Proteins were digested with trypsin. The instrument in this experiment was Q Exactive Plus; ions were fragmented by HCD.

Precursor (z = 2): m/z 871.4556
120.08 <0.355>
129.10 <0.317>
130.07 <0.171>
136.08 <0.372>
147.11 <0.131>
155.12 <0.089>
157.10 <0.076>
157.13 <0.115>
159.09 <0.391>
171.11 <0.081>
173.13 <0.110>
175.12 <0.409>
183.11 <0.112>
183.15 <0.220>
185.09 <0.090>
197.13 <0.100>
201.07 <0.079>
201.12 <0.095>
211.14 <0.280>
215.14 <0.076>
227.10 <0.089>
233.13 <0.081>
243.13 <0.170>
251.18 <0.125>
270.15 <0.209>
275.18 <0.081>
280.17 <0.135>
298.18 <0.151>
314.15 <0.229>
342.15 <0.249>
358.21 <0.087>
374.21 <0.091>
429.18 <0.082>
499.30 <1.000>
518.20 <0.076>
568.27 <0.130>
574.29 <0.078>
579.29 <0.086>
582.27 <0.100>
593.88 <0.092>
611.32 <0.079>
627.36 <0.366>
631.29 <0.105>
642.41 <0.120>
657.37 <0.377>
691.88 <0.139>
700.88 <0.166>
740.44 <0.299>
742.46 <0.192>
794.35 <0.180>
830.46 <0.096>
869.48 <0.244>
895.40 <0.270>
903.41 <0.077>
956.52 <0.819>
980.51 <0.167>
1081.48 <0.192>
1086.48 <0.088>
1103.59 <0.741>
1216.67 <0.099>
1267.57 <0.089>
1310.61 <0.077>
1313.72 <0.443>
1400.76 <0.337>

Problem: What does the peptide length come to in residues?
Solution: 14 residues.

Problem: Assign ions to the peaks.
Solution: 175.12 y_1 | 499.30 y_4 | 627.36 y_5 | 740.44 y_6 | 869.48 y_7 | 956.52 y_8 | 1103.59 y_9 | 1216.67 y_10 | 1313.72 y_11 | 657.37 y_11²⁺ | 1400.76 y_12 | 700.88 y_12²⁺ | 342.15 b_2 | 429.18 b_3 | 691.88 y_12-H2O²⁺ | 314.15 a_2 | 157.10 int(SP-CO) | 183.15 int(PL-CO) | 185.09 int(SP) | 211.14 int(PL) | 215.14 int(EL-CO) | 243.13 int(EL) | 280.17 int(SPL-H2O) | 298.18 int(SPL) | 358.21 int(PLF) | 574.29 int(PLFSE) | 120.08 imm. F

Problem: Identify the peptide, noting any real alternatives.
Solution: LC(nem)SPLFSELQPNLR
Confidence: 90%
Other candidates: none

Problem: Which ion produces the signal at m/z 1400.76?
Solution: It is y_12 at m/z 1400.76: the last 12 residues (SPLFSELQPNLR), charge 1+.

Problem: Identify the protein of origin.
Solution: Nucleoporin Nup188 (Nup188, A0A0B4K859), residues 1021 to 1034.

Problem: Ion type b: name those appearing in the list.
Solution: b2 and b3.

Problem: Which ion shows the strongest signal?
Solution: For m/z 499.30, the assignment is y_4: the last 4 residues (PNLR), charge 1+.